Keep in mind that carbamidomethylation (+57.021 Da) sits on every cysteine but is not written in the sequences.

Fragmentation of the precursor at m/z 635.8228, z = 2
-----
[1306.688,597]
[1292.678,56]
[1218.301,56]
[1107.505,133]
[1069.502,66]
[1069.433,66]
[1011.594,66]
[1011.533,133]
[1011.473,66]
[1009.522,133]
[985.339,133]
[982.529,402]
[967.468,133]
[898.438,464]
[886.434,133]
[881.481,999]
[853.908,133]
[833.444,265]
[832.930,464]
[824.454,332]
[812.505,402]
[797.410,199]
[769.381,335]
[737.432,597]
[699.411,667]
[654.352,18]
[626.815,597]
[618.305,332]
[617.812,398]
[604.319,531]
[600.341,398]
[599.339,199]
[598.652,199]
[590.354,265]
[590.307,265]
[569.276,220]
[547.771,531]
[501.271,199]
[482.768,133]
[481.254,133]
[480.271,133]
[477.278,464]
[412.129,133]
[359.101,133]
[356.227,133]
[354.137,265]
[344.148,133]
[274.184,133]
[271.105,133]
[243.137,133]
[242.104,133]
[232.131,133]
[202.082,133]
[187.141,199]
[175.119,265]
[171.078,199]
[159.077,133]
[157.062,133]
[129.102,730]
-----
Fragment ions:
881.48,y8
626.82,parent-H2O++
737.43,y6
477.28,y4
982.53,y9
824.45,y7
175.12,y1
590.35,y5
202.08,b3
271.11,b4-H2O
482.77,y9-H2O++
Top candidate: GGSSTGSFLSSKR (99%)
Mass error: -0.2 ppm
Share of listed intensity explained: 28%
Bond coverage: 8 of 12
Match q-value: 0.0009

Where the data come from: Sample details: organism: Schwanniomyces etchellsii; strain: CECT 11406; material: yeast cells. Cleaved with trypsin. These spectra were measured on TripleTOF 6600+.